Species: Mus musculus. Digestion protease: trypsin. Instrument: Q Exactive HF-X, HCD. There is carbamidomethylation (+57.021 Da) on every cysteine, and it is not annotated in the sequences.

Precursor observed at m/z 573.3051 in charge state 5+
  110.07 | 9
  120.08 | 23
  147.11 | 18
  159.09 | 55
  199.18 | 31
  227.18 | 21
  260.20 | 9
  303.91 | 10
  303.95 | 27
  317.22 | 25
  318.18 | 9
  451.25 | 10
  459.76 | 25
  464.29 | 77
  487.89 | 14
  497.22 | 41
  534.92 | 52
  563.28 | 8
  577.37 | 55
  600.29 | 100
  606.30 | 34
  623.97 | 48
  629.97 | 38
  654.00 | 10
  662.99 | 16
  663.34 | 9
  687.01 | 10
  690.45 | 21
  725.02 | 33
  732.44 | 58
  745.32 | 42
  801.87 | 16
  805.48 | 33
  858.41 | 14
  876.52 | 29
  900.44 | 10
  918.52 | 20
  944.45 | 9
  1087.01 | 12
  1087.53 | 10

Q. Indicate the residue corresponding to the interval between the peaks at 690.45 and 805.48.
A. The distance between the peaks is 115.03, which fits the residue mass of aspartate (D), 115.03.

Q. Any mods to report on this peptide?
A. Nope.

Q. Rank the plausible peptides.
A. RFDHMQQHSGQHLITAVADLLFGLK, probability 99%

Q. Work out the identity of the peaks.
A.
y4	464.29
y5	577.37
b13(3+)	534.92
b12(2+)	745.32
b12(3+)	497.22
b16(3+)	629.97
b15(3+)	606.30
y7	805.48
b19(3+)	725.02
LI-CO internal	199.18
y8	876.52
y3	317.22
F immonium	120.08
LI internal	227.18
y6	690.45
y1	147.11
b13(2+)	801.87
b17(3+)	662.99
b14(2+)	858.41
b19(2+)	1087.01
H immonium	110.07
b16(2+)	944.45
y2	260.20
LFG internal	318.18

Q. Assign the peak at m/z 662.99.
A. At m/z 662.99 the ion is b17(3+), which denotes the first 17 residues (RFDHMQQHSGQHLITAV), charge 3+.

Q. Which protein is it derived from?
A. Alanyl-tRNA editing protein Aarsd1 (Aarsd1, Q3THG9), residues 102 to 126 (not unique: other genes encoding it, 1).